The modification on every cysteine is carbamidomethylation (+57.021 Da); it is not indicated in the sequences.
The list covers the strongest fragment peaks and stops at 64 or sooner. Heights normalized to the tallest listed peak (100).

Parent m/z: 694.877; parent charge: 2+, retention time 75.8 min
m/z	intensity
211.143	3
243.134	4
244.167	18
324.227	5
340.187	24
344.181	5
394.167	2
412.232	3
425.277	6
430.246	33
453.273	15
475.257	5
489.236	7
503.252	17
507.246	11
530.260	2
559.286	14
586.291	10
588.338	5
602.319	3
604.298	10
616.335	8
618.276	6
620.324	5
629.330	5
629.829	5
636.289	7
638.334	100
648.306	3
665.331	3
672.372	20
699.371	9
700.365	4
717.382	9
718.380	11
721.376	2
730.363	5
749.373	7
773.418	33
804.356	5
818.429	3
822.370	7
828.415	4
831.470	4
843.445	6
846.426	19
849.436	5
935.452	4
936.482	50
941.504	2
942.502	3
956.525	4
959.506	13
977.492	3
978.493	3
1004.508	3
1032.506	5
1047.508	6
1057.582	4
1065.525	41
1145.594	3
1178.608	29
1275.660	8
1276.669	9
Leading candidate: LPLEYTLEWPK
ID confidence: very high
Modifications: none
Calculated mass: 1387.7388 Da
Explained intensity: 77%
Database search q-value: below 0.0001
Neutral mass: 1387.739 Da
Residues the ladder does not order: P10-K11
Identified fragments: 244.167 -> y2; 430.246 -> y3; 559.286 -> y4; 672.372 -> y5; 773.418 -> y6; 936.482 -> y7; 1065.525 -> y8; 1178.608 -> y9; 1275.660 -> y10; 638.334 -> y10²⁺; 211.143 -> b2; 324.227 -> b3; 453.273 -> b4; 616.335 -> b5; 717.382 -> b6; 959.506 -> b8; 1145.594 -> b9; 412.232 -> y3-H2O; 1047.508 -> y8-H2O; 629.330 -> y10-H2O²⁺; 699.371 -> b6-H2O; 941.504 -> b8-H2O; 425.277 -> a4; 588.338 -> a5; 243.134 -> int. LE; 340.187 -> int. PLE; 344.181 -> int. TLE; 503.252 -> int. PLEY; 507.246 -> int. LEYT; 530.260 -> int. TLEW; 604.298 -> int. PLEYT; 629.829 -> y10-H2O²⁺ isotope; 942.502 -> b8-H2O isotope; 1276.669 -> y10 isotope

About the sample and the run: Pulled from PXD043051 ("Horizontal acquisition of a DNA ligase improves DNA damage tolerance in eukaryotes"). organism=Adineta vaga. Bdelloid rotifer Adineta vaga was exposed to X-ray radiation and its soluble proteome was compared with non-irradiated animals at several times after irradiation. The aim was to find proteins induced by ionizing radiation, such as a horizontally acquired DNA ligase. Conditions of this sample: material: whole animal soluble protein extract. Enzyme: trypsin. Instrument of acquisition: timsTOF Pro.